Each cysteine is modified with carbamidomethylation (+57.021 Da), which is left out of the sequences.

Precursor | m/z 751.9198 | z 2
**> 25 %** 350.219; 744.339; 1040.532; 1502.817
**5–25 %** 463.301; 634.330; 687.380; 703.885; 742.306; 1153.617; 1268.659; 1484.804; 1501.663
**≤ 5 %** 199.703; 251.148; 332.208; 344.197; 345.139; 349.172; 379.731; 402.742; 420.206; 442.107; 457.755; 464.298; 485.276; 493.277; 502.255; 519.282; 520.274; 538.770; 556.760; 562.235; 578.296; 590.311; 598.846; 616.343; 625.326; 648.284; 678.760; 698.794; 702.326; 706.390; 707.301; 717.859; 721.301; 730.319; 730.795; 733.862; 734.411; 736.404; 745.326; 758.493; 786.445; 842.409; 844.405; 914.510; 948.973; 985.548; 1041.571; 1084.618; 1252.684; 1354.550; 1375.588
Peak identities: 648.284 y5+, 844.405 y7+, 1040.532 y9+, 1153.617 y10+, 1252.684 y11+, 251.148 b2+, 350.219 b3+, 463.301 b4+, 758.493 b7+, 598.846 b11++, 332.208 b3-H2O+, 1502.817 p+
Candidate sequences: {"HLVLPVVPHGFCK": "confident, 99%"}
Modified residues: only the fixed ones; Precursor mass error: +1.5 ppm; Intensity explained: 52%; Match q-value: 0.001; Observed mass: 1501.825 Da

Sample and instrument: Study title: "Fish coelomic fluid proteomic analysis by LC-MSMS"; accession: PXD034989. Enzyme used for proteolysis: trypsin. The data come from timsTOF Pro.